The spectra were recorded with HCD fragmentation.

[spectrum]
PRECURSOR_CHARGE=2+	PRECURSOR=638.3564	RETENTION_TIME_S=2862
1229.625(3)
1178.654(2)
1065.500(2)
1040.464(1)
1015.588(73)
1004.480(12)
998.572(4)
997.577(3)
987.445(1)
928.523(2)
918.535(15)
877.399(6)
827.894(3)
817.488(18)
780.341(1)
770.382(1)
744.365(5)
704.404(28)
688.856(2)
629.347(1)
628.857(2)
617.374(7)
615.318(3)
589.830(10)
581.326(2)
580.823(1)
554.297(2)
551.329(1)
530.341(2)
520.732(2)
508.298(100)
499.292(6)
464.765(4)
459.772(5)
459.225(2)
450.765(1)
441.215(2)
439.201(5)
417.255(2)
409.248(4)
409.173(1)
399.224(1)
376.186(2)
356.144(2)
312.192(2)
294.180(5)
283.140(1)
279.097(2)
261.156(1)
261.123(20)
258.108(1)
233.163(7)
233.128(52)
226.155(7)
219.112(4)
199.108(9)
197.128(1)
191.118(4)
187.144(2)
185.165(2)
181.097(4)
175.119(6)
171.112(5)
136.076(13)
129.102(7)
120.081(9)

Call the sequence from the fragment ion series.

Charge 2+ and m/z 638.3564 put the neutral mass of the precursor at 1274.698 Da.

y fragments, read from the C-terminus, starting with one water and one proton (19.018):
y1 175.119: +156.101 = R
y3 417.255: +242.136 = tentatively E + L/I, or K + N, order unknown
y4 530.341: +113.086 = L/I
y5 617.374: +87.033 = S
y6 704.404: +87.030 = S
y7 817.488: +113.084 = L/I
y8 918.535: +101.047 = T
y9 1015.588: +97.053 = P
y10 1178.654: +163.066 = Y
What remains between the final y ion and the whole peptide (MH+)? 97.05 = P

The b ions, taken from the N-terminus, build up from a proton (1.007):
b2 261.123: +260.116 = tentatively L/I + M(+15.99), or P + Y, order unknown
b4 459.225: +198.102 = tentatively P + T, order unknown

Partial sequence: PYPTLSSL[242.136 Da]R. Any L could be I.

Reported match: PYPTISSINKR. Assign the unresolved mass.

NK accounts for the 242.136 gap (calc. 242.138).
Calculated mass 1274.698 Da; observed 1274.698 Da.

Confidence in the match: firm, 99%
Annotated peaks:
m/z 136.08: Imm-Y
m/z 171.11: internal PT-CO
m/z 175.12: y1
m/z 181.10: internal PT-H2O
m/z 199.11: internal PT
m/z 233.13: a2
m/z 261.12: b2
m/z 294.18: internal PTI-H2O
m/z 312.19: internal PTI
m/z 399.22: internal PTIS
m/z 409.25: y7^2+
m/z 417.26: y3
m/z 441.22: b4-H2O
m/z 450.77: y8-H2O^2+
m/z 459.23: b4
m/z 459.77: y8^2+
m/z 499.29: y9-H2O^2+
m/z 508.30: y9^2+
m/z 530.34: y4
m/z 554.30: b5-H2O
m/z 580.82: y10-H2O^2+
m/z 581.33: y10-H2O^2+ isotope
m/z 589.83: y10^2+
m/z 617.37: y5
m/z 629.35: precursor-H2O^2+
m/z 704.40: y6
m/z 817.49: y7
m/z 918.54: y8
m/z 997.58: y9-H2O
m/z 998.57: y9-H2O isotope
m/z 1015.59: y9
m/z 1178.65: y10